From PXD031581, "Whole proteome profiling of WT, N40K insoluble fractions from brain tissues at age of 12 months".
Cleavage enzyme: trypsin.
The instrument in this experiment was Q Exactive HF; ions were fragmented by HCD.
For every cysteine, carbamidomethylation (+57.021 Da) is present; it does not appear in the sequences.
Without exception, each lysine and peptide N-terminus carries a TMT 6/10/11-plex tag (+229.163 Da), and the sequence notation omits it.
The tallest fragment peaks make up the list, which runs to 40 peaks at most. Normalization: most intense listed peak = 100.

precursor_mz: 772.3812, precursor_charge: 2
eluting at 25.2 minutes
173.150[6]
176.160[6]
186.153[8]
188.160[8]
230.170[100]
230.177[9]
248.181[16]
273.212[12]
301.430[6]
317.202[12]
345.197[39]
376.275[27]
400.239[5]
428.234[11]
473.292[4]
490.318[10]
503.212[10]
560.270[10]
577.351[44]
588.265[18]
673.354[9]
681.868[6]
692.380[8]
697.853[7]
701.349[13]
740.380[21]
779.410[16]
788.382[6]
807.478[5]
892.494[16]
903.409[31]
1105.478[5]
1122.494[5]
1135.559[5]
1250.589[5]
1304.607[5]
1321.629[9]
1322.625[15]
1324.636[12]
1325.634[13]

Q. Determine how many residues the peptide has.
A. 9 residues in total.

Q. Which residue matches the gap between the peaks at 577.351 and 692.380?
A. Gap of 115.029 observed, consistent with residue mass 115.027 for aspartate (D).

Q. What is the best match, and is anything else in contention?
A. DM(ox)CLSDSNK
Match confidence: high, 99%
Other contenders: none in contention

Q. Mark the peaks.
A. y1 +K (376.275); y2 +N (490.318); y3 +S (577.351); y4 +D (692.380); y5 +S (779.410); y6 +L (892.494); b1 +D (345.197); y2-17 (473.292); y8-64 (1135.559); b2-64 (428.234); b3-64 (588.265); b4-64 (701.349); b5-64 (788.382); b6-64 (903.409); a1 (317.202); precursor-64^2 (740.380); intact tag (230.170)

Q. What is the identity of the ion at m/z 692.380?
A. m/z 692.380 represents y4, namely the last 4 residues (DSNK), charge 1+.

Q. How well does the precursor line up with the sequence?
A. The deviation from the calculated m/z of 772.3785 is +3.5 ppm.

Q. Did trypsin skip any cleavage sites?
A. No.

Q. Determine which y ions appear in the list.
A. y1, y2, y3, y4, y5 and y6.